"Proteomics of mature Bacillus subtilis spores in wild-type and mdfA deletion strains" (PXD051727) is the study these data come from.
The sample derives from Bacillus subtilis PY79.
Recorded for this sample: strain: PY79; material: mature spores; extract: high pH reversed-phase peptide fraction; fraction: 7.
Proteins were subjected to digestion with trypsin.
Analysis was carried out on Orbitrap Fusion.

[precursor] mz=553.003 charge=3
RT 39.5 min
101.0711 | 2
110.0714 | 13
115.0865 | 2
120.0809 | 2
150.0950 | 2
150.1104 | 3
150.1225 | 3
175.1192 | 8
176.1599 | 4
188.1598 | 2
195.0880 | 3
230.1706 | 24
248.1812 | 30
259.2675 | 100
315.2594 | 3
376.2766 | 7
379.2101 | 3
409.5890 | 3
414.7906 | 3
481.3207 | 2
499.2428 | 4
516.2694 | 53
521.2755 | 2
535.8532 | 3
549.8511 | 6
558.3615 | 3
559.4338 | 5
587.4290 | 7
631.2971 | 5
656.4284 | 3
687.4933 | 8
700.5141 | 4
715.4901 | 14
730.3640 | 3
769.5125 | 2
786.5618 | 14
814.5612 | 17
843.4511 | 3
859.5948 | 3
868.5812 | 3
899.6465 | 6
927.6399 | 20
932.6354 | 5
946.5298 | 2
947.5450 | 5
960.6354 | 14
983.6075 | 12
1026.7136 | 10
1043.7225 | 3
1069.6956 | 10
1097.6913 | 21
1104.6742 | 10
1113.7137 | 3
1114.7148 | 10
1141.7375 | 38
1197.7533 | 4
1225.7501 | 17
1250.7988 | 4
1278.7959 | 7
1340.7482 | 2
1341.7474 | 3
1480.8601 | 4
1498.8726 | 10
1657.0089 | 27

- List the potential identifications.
  [+229.1629]-K[+229.1629]QVLVDHGFR
Confidence: 0.99

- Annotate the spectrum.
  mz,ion
516.2694,y4
1141.7375,b6
1657.0089,prec
230.1706,whole tag
927.6399,b4
814.5612,b3
786.5618,a3
715.4901,b2
110.0714,H immonium
1026.7136,b5
687.4933,a2
175.1192,y1
1278.7959,b7
587.4290,b1
899.6465,a4
559.4338,a1
631.2971,y5
499.2428,y4-17
1250.7988,a7
843.4511,y7
379.2101,y3
730.3640,y6
101.0711,Q immonium
120.0809,F immonium

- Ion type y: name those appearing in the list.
  y1, y3, y4, y5, y6 and y7.

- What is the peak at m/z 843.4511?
  The identity of the m/z 843.4511 peak is y7: the last 7 residues (LVDHGFR), charge 1+.

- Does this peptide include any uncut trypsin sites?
  1 found, after K1.